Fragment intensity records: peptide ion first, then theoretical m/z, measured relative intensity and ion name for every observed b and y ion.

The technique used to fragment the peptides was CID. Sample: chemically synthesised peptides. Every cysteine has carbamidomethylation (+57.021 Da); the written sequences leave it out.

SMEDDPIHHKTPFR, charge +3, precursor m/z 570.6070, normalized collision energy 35
175.12(12) (y1); 210.12(1) (y3++); 219.08(104) (b2); 322.19(3) (y2); 324.70(9) (y5++); 348.12(42) (b3);
393.22(86) (y6++); 419.24(60) (y3); 461.75(160) (y7++); 463.15(35) (b4); 463.19(35) (b8++); 518.30(32) (y8++);
520.29(130) (y4); 531.72(16) (b9++); 566.82(2) (y9++); 578.18(22) (b5); 595.77(34) (b10++); 624.34(167) (y10++);
646.29(34) (b11++); 648.38(60) (y5); 675.23(4) (b6); 681.85(526) (y11++); 694.82(4) (b12++); 746.37(999) (y12++);
768.35(46) (b13++); 785.44(74) (y6); 788.31(17) (b7); 811.89(16) (y13++); 922.50(25) (y7); 925.37(23) (b8);
1035.58(1) (y8); 1062.43(4) (b9); 1132.64(1) (y9); 1190.53(1) (b10)

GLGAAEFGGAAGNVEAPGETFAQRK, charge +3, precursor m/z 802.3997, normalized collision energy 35
228.13(2) (b3); 299.17(19) (b4); 303.21(8) (y2); 325.19(14) (y5++); 370.21(35) (b5); 431.27(18) (y3);
440.24(9) (y7++); 499.25(43) (b6); 502.31(10) (y4); 517.27(81) (y9++); 552.79(39) (y10++); 617.31(31) (y11++);
646.32(87) (b7); 649.38(25) (y5); 666.85(24) (y12++); 703.34(58) (b8); 723.87(65) (y13++); 750.43(27) (y6);
752.38(305) (y14++); 760.36(32) (b9); 787.90(274) (y15++); 823.42(136) (y16++); 831.40(40) (b10); 851.93(352) (y17++);
879.47(11) (y7); 880.44(999) (y18++); 902.44(50) (b11); 936.49(17) (y8); 953.97(898) (y19++); 959.46(10) (b12);
1018.50(558) (y20++); 1033.54(32) (y9); 1054.01(572) (y21++); 1073.50(14) (b13); 1089.53(61) (y22++); 1104.58(31) (y10);
1118.04(196) (y23++); 1130.04(12) (b24++); 1172.57(10) (b14); 1174.59(4) (y24++); 1233.62(14) (y11); 1301.61(21) (b15);
1332.69(1) (y12); 1372.65(25) (b16); 1469.70(2) (b17); 1503.76(2) (y14); 1526.72(1) (b18); 1655.77(3) (b19);
1906.94(1) (y19)

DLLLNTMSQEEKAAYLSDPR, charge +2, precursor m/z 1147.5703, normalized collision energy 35
342.20(54) (b3); 455.29(68) (b4); 474.23(335) (y4); 569.33(33) (b5); 575.30(83) (y10++); 587.31(272) (y5);
670.38(209) (b6); 701.85(234) (b12++); 703.85(138) (y12++); 737.37(167) (b13++); 750.38(393) (y6); 772.88(51) (b14++);
801.42(108) (b7); 821.42(630) (y7); 854.42(158) (b15++); 863.41(35) (y15++); 888.45(415) (b8); 892.45(758) (y8);
954.47(135) (b17++); 976.97(244) (y17++); 1011.99(335) (b18++); 1016.51(340) (b9); 1020.55(887) (y9); 1033.51(500) (y18++);
1060.51(251) (b19++); 1090.06(501) (y19++); 1274.59(203) (b11); 1278.63(401) (y11); 1402.69(77) (b12); 1406.69(231) (y12);
1473.73(500) (b13); 1493.72(999) (y13); 1544.76(447) (b14); 1624.76(332) (y14); 1707.83(374) (b15); 1725.81(209) (y15);
1820.91(333) (b16); 1839.85(271) (y16); 1907.94(87) (b17)

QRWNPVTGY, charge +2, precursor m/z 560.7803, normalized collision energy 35
182.08(293) (y1); 239.10(352) (y2); 285.17(50) (b2); 293.15(27) (b4++); 340.15(563) (y3); 391.21(90) (b6++);
439.22(44) (y4); 441.73(585) (b7++); 470.24(853) (b8++); 471.25(452) (b3); 536.27(555) (y5); 585.29(549) (b4);
650.31(42) (y6); 682.34(37) (b5); 781.41(999) (b6); 836.39(55) (y7); 882.46(486) (b7); 939.48(281) (b8);
992.49(7) (y8)

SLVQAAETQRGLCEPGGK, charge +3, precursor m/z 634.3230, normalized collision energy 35
201.12(81) (b2); 204.13(1) (y2); 244.13(6) (y5++); 261.16(4) (y3); 300.19(99) (b3); 324.14(6) (y6++);
358.21(37) (y4); 380.69(4) (y7++); 409.20(1) (y8++); 428.25(55) (b4); 487.25(57) (y9++); 487.25(57) (y5);
499.29(105) (b5); 542.79(76) (b10++); 551.28(58) (y10++); 570.32(80) (b6); 571.30(83) (b11++); 601.80(171) (y11++);
647.28(82) (y6); 666.32(261) (y12++); 699.37(38) (b7); 701.84(602) (y13++); 707.86(18) (b13++); 737.36(752) (y14++);
760.37(12) (y7); 772.38(52) (b14++); 800.41(18) (b8); 801.39(999) (y15++); 817.39(50) (y8); 850.92(830) (y16++);
877.93(8) (b17++); 928.47(8) (b9); 973.49(3) (y9); 1101.55(1) (y10); 1141.60(4) (b11); 1202.59(1) (y11);
1254.68(2) (b12); 1543.75(1) (b14)

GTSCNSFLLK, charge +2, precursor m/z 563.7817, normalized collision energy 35
159.08(2) (b2); 246.11(13) (b3); 260.20(154) (y2); 304.19(24) (y5++); 361.22(18) (y6++); 373.28(170) (y3);
406.14(46) (b4); 441.23(63) (y7++); 484.75(999) (y8++); 520.18(307) (b5); 520.35(307) (y4); 535.27(269) (y9++);
607.21(213) (b6); 607.38(213) (y5); 721.42(260) (y6); 754.28(51) (b7); 867.37(84) (b8); 881.45(170) (y7);
968.49(302) (y8); 980.45(229) (b9)

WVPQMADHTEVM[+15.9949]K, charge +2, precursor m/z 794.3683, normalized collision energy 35
286.15(15) (b2); 294.15(7) (y2); 383.21(3) (b3); 393.22(11) (y3); 438.20(4) (y7++); 473.72(6) (y8++);
483.22(2) (b8++); 511.27(2) (b4); 522.26(9) (y4); 539.24(8) (y9++); 598.26(3) (b10++); 603.27(20) (y10++);
623.31(28) (y5); 651.79(999) (y11++); 701.33(32) (y12++); 713.34(15) (b6); 721.32(58) (b12++); 760.37(48) (y6);
828.37(11) (b7); 875.39(24) (y7); 946.43(40) (y8); 965.43(19) (b8); 1066.48(14) (b9); 1077.47(55) (y9);
1195.52(17) (b10); 1294.59(16) (b11); 1302.58(124) (y11); 1441.62(7) (b12)

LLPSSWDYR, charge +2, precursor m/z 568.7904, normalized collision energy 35
175.12(1) (y1); 227.18(47) (b2); 324.23(1) (b3); 338.18(32) (y2); 407.18(1) (y6++); 411.26(1) (b4);
453.21(2) (y3); 455.71(999) (y7++); 498.29(4) (b5); 512.25(4) (y8++); 639.29(8) (y4); 684.37(3) (b6);
726.32(5) (y5); 799.40(13) (b7); 813.35(5) (y6); 910.41(199) (y7); 962.46(2) (b8); 1023.49(1) (y8)

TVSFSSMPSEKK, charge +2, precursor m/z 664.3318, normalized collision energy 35
201.12(58) (b2); 275.21(53) (y2); 288.16(47) (b3); 360.19(4) (y6++); 404.25(11) (y3); 435.22(19) (b4);
447.22(39) (y8++); 491.28(15) (y4); 520.76(97) (y9++); 522.26(32) (b5); 564.27(999) (y10++); 588.34(307) (y5);
591.28(36) (b11++); 609.29(11) (b6); 613.81(87) (y11++); 719.38(95) (y6); 740.33(24) (b7); 806.41(190) (y7);
837.38(5) (b8); 893.44(598) (y8); 924.41(6) (b9); 1040.51(142) (y9); 1053.46(54) (b10); 1127.54(393) (y10);
1181.55(81) (b11); 1226.61(5) (y11)

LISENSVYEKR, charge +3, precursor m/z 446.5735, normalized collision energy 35
152.11(1) (y2++); 175.12(2) (y1); 227.18(73) (b2); 298.16(4) (y4++); 303.21(6) (y2); 314.21(3) (b3);
347.70(1) (y5++); 391.21(1) (y6++); 432.26(3) (y3); 448.24(1) (y7++); 512.76(8) (y8++); 556.27(999) (y9++);
582.30(1) (b10++); 595.32(23) (y4); 612.81(28) (y10++); 644.33(1) (b6); 694.39(1) (y5); 743.39(1) (b7);
781.42(1) (y6); 895.46(1) (y7); 1035.50(1) (b9)